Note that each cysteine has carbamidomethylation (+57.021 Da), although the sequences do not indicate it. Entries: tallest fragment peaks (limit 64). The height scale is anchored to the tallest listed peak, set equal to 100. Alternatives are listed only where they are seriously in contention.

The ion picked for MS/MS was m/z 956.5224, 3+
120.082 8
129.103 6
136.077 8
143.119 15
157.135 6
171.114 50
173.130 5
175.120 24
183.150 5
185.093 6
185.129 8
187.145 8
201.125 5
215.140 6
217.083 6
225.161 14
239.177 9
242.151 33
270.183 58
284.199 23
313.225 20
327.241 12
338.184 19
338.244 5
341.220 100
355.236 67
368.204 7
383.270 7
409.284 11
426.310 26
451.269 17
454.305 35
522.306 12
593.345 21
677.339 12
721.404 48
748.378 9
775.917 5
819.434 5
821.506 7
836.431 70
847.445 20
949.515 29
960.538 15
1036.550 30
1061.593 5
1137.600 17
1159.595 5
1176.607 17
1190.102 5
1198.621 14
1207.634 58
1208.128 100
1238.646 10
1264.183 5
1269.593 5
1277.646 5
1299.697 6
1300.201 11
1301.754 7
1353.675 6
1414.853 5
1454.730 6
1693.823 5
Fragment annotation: Y immonium at 136.077; a2 at 143.119; int(AI-CO) at 157.135; b2 at 171.114; int(SL-CO) at 173.130; y1 at 175.120; int(AI) at 185.129; int(LT-CO) at 187.145; int(SL) at 201.125; int(LT) at 215.140; int(TD) at 217.083; int(AVA) at 242.151; b3 at 270.183; int(VAI) at 284.199; a4 at 313.225; y2 at 338.184; b4 at 341.220; int(AVAI) at 355.236; int(PNR) at 368.204; a5 at 426.310; y3 at 451.269; b5 at 454.305; y4 at 522.306; y5 at 593.345; y12(2+) at 677.339; y6 at 721.404; b8 at 821.506; y7 at 836.431; y8 at 949.515; y9 at 1036.550; y10 at 1137.600; y22-H2O(2+) at 1198.621; y22(2+) at 1207.634; y22(2+) 13C at 1208.128; y11 at 1238.646; y24(2+) at 1299.697; y24(2+) 13C at 1300.201; y12 at 1353.675; y13 at 1454.730
Candidates:
  VAVAIPNRPPDAVLTDTTSLN[Deamidated]QAALYR (near certain)
Modified residues: deamidation on N21
Elemental formula: C126H207N35O41
Precursor mass error: +9.2 ppm
Share of listed intensity explained: 83%
Bond coverage: 18 of 26
Taxon: Homo sapiens
Measured neutral mass: 2866.545 Da
Stretches of unproven order: V1-A2, P6-R8, P9-L14

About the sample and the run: In terms of species, the sample is from Homo sapiens. Conditions of this sample: method: Q Exactive, LC-MS/MS. Protein digestion was performed with trypsin. Fragmentation method: HCD.